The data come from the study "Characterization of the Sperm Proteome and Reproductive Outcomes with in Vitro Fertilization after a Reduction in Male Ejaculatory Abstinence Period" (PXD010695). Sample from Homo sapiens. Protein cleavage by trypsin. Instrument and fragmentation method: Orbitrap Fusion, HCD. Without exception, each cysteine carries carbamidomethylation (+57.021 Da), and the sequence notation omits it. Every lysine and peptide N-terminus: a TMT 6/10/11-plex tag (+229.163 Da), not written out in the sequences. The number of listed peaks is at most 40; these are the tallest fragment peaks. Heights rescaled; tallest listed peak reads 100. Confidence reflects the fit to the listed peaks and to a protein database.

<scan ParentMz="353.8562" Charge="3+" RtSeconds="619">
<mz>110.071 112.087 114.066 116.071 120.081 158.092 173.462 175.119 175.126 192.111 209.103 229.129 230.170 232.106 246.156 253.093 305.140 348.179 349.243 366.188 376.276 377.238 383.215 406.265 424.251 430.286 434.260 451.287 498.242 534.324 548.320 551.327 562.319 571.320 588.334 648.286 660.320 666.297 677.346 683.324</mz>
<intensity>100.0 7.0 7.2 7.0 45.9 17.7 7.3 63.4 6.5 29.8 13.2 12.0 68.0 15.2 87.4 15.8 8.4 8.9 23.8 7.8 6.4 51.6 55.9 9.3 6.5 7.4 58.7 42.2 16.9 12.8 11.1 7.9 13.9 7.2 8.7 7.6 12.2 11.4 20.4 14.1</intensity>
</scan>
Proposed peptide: FGQDHAR (prob. 99%)
Formula: C43[13C]4H71N14[15N]O13; Error: +0.7 ppm; Bonds covered: 6 of 6; Protein: DnaJ homolog subfamily C member 13 (DNAJC13, O75165); Position in protein: 765-771; Taxon: Homo sapiens; Precursor neutral mass: 1058.547 Da
Peak assignments:
- 110.071: imm H
- 112.087: imm R-NH3
- 120.081: imm F
- 158.092: y1-NH3
- 175.119: y1
- 192.111: y3 2+
- 209.103: internal-HA
- 229.129: y2-NH3
- 230.170: whole tag
- 246.156: y2
- 253.093: internal-DH
- 305.140: y5-NH3 2+
- 348.179: parent-NH3 3+
- 349.243: a1
- 366.188: y3-NH3
- 377.238: b1
- 383.215: y3
- 406.265: a2
- 434.260: b2
- 498.242: y4
- 534.324: a3
- 562.319: b3
- 660.320: b4-NH3
- 666.297: y6-NH3
- 677.346: b4
- 683.324: y6